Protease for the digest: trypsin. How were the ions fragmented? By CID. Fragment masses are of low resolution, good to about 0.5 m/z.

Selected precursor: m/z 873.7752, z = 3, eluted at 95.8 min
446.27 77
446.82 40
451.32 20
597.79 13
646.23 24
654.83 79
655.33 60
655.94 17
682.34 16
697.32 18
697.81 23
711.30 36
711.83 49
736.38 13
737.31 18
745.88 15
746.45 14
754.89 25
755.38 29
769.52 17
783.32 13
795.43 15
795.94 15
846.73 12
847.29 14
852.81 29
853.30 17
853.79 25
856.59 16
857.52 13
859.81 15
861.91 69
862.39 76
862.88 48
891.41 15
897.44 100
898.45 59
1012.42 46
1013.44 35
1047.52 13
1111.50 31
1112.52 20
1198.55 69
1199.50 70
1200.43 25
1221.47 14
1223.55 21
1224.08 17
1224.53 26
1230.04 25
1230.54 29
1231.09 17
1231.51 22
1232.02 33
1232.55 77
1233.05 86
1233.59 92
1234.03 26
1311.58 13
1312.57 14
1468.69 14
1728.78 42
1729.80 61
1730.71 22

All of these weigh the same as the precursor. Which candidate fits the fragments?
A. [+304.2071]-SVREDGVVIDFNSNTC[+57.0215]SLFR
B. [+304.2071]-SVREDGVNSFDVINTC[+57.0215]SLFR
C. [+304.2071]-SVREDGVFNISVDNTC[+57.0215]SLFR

Answer: C

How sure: almost certain
Annotated peaks: 897.44 = y7+ | 654.83 = b9++ | 446.27 = b5++ | 862.39 = b13++ | 1198.55 = y10+ | 898.45 = y7+ 13C | 711.83 = b10++ | 1012.42 = y8+ | 1728.78 = y15+ | 1013.44 = y8+ 13C | 1111.50 = y9+ | 755.38 = b11++ | 1223.55 = b19++ | 1112.52 = y9+ 13C | 682.34 = y5+ | 891.41 = b5+ | 795.43 = b12-H2O++ | 745.88 = b11-H2O++ | 1047.52 = b7+ | 783.32 = y6+ | 597.79 = b8++ | 1311.58 = y11+